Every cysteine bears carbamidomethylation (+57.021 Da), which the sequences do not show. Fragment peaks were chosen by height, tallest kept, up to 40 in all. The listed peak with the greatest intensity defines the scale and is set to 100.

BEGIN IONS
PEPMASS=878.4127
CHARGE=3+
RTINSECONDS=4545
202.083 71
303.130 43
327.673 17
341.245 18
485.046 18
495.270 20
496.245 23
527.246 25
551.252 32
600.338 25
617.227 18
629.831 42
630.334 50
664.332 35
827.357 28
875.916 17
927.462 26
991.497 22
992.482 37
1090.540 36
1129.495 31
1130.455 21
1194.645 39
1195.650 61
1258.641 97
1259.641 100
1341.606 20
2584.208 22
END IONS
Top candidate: SNTPINSDGQDVM(+15.99)PAVNNVLEQM(+15.99)K [probable]
Share of listed intensity explained: 68%
From protein: Glucose-6-phosphate isomerase (RvY_08128-1, A0A1D1VAG9)
Location: 111-134
Taxon: Ramazzottius varieornatus
Stretches of unproven order: S1-N2, P4-D11, V12-M13, P14-A15, N17-V19, E21-K24
Fragment ions: y11 13C 1259.641 | y11 1258.641 | b2 202.083 | y11^2 13C 630.334 | b3 303.130 | y11^2 629.831 | y11-CH4SO 1194.645 | y9 1090.540 | y5 664.332 | y4 551.252 | b11 1129.495 | y5-CH4SO 600.338 | PINSD internal 527.246 | y8^2 496.245 | y8 991.497

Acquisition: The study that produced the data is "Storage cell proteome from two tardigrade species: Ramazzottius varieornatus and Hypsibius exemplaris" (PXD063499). The study covers Ramazzottius varieornatus and Hypsibius exemplaris. Recorded for this sample: material: storage cells; treatment: starved 48 h. The peptides come from proteins digested with trypsin. Fragment spectra were generated by HCD and measured on Orbitrap Exploris 480.